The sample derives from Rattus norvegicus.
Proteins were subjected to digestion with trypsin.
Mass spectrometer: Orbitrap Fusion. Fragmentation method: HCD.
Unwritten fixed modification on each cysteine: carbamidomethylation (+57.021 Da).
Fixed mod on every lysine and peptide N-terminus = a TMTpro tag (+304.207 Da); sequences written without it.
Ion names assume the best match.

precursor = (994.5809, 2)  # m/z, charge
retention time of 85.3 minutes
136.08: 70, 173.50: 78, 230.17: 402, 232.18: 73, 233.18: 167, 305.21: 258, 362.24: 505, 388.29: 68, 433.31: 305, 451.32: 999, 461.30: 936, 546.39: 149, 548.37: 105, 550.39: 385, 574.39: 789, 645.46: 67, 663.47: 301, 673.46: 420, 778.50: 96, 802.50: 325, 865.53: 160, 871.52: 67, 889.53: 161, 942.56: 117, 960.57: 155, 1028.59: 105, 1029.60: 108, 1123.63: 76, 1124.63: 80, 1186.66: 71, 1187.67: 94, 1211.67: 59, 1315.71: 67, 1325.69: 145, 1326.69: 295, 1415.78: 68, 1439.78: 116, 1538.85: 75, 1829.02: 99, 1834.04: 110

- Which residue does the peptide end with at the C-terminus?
  K = lysine.

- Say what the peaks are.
  y1 +K 451.32; y2 +V 550.39; y3 +I 663.47; y4 +D 778.50; y5 +S 865.53; y6 +Y 1028.59; y8 +SA 1186.66; y9 +E 1315.71; b1 +G 362.24; b2 +V 461.30; b3 +I 574.39; b4 +V 673.46; b5 +E 802.50; b6 +S 889.53; b7 +A 960.57; b8 +Y 1123.63; b10 +SD 1325.69; y3-H2O 645.46; b6-H2O 871.52; b7-H2O 942.56; a2 433.31; a3 546.39; Imm-Y 136.08; tag ion 305.21; y6 13C 1029.60; b8 13C 1124.63; y8 13C 1187.67

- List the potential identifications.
  GVIVESAYSDIVK
Estimated confidence: 0.99

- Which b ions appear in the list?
  b1, b2, b3, b4, b5, b6, b7, b8 and b10.

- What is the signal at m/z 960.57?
  The peak at m/z 960.57 belongs to b7, i.e. the first 7 residues (GVIVESA), charge 1+.

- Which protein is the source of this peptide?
  Serine/threonine-protein phosphatase 2A 56 kDa regulatory subunit (Ppp2r5a, D3ZDI7), residues 113 to 125.